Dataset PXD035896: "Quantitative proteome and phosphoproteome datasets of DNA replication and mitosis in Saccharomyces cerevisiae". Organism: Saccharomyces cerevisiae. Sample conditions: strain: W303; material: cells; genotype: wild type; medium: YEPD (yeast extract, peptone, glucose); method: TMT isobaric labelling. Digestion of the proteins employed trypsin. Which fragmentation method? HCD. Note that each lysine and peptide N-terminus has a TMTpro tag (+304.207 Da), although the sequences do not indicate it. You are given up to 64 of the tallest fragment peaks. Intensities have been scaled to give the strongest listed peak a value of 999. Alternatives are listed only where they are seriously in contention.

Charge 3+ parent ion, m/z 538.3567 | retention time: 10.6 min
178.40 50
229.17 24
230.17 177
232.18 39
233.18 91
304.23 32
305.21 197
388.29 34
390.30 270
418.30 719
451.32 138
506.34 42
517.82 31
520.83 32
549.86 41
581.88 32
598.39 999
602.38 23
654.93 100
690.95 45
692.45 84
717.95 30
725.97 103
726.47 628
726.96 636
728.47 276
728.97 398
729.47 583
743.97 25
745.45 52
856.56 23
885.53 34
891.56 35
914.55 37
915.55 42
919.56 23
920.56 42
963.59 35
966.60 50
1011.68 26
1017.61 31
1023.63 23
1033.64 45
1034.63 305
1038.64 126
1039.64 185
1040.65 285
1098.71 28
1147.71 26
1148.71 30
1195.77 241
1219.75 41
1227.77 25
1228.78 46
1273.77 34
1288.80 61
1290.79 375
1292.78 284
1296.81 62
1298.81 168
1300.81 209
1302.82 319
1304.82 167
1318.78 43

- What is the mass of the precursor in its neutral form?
  (m/z − 1.00728) × 3 = 1612.048 Da.

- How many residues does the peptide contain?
  7 residues in total.

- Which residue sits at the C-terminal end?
  Lysine, K.

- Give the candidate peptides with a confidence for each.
  LPSGAKK (prob. 95%)

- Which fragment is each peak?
  * 305.21 = cleaved tag
* 390.30 = a1
* 418.30 = b1
* 451.32 = y1
* 506.34 = y4++
* 549.86 = y5++
* 581.88 = b6++
* 598.39 = y6++
* 602.38 = b3
* 745.45 = internal-PSGAK
* 1011.68 = y4
* 1098.71 = y5
* 1195.77 = y6